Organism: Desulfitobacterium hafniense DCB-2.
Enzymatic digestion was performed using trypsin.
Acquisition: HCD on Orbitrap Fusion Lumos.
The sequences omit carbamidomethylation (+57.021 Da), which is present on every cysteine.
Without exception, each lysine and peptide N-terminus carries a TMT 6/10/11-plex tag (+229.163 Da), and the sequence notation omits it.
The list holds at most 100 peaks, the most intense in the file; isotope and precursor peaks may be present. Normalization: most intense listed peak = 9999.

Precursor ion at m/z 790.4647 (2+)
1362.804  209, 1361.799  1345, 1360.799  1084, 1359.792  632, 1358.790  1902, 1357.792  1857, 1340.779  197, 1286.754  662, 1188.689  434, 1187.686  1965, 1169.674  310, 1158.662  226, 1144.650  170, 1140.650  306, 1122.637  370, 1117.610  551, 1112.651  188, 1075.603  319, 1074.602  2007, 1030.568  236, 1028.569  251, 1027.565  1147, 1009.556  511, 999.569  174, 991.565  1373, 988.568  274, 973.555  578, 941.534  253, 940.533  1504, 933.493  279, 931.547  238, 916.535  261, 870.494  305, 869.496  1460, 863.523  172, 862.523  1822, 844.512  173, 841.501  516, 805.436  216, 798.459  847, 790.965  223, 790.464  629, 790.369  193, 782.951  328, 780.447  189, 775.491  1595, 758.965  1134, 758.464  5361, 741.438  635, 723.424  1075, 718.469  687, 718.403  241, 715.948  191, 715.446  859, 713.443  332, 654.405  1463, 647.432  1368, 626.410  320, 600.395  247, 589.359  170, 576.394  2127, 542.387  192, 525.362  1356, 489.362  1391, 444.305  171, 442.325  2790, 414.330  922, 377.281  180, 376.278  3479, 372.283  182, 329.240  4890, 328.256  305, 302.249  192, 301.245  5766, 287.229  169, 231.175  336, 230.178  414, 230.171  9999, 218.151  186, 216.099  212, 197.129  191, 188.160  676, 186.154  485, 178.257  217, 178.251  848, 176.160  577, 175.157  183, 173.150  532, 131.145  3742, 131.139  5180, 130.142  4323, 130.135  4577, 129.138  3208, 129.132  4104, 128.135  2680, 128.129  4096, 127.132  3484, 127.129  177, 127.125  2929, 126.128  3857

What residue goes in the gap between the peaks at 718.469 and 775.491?
The match is glycine (G): gap 57.022, residue mass 57.021.

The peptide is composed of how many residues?
11 residues long.

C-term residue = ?
That is lysine (K).

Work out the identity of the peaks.
376.278 y1 +K, 489.362 y2 +L, 576.394 y3 +S, 647.432 y4 +A, 718.469 y5 +A, 775.491 y6 +G, 862.523 y7 +S, 991.565 y8 +E, 329.240 b1 +V, 442.325 b2 +L, 589.359 b3 +M(+15.99), 718.403 b4 +E, 805.436 b5 +S, 933.493 b7 +GA, 758.464 y6-NH3, 844.512 y7-H2O, 973.555 y8-H2O, 1074.602 y9-CH4SO, 1187.686 y10-CH4SO, 525.362 b3-CH4SO, 654.405 b4-CH4SO, 741.438 b5-CH4SO, 798.459 b6-CH4SO, 869.496 b7-CH4SO, 940.533 b8-CH4SO, 1027.565 b9-CH4SO, 1140.650 b10-CH4SO, 301.245 a1, 414.330 a2, 790.464 precursor^2, 216.099 internal SGA, 230.171 whole tag, 126.128 tag reporter, 127.125 tag reporter, 127.129 tag reporter, 127.132 tag reporter, 128.129 tag reporter, 128.135 tag reporter, 129.132 tag reporter, 129.138 tag reporter, 130.135 tag reporter, 130.142 tag reporter, 131.139 tag reporter, 131.145 tag reporter, 231.175 whole tag+i, 302.249 a1+i, 377.281 y1+i, 790.965 precursor^2+i, 863.523 y7+i, 870.494 b7-CH4SO+i, 941.534 b8-CH4SO+i, 1028.569 b9-CH4SO+i, 1075.603 y9-CH4SO+i, 1188.689 y10-CH4SO+i

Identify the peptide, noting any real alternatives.
VLM(+15.99)ESGAASLK (99%)

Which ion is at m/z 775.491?
m/z: 775.491 | Ion: y6 | Description: the last 6 residues (GAASLK), charge 1+

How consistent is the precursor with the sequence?
The mass error is +5.8 ppm, as the calculated m/z is 790.4601.

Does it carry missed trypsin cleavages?
Zero.

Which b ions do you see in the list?
b1, b2, b3, b4, b5 and b7.